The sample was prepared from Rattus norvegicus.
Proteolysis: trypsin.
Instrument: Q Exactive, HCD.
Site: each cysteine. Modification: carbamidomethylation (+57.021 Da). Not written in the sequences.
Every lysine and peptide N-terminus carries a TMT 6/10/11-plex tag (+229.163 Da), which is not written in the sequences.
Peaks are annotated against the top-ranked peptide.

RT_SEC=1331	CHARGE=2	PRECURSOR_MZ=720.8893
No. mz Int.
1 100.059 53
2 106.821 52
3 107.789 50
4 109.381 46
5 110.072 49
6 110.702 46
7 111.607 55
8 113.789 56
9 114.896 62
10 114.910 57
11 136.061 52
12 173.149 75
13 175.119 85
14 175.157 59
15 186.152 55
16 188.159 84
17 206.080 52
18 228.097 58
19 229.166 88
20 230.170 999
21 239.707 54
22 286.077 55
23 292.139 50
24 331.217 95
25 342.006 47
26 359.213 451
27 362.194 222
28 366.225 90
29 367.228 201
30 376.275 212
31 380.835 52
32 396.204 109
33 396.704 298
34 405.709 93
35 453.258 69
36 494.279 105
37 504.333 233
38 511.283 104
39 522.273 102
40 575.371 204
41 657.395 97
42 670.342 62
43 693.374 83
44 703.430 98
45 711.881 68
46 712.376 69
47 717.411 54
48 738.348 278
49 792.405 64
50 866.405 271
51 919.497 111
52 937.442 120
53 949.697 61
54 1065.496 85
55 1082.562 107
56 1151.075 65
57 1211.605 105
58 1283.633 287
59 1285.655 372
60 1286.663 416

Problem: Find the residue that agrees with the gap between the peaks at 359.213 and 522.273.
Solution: A gap of 163.060 fits tyrosine (Y), residue mass 163.063.

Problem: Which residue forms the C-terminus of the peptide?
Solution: It is lysine (K).

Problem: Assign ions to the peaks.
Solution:
y(1) 376.275
y(2) 504.333
y(3) 575.371
y(4) 703.430
y(6) 919.497
y(7) 1082.562
b(1) 359.213
b(2) 522.273
b(4) 738.348
b(5) 866.405
b(6) 937.442
b(7) 1065.496
a(1) 331.217
a(2) 494.279
prec-H2O(2+) 711.881
prec-NH3(2+) 712.376
cleaved tag 230.170

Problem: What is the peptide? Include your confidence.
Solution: EYSEQAQK
Conf.: firm, 99%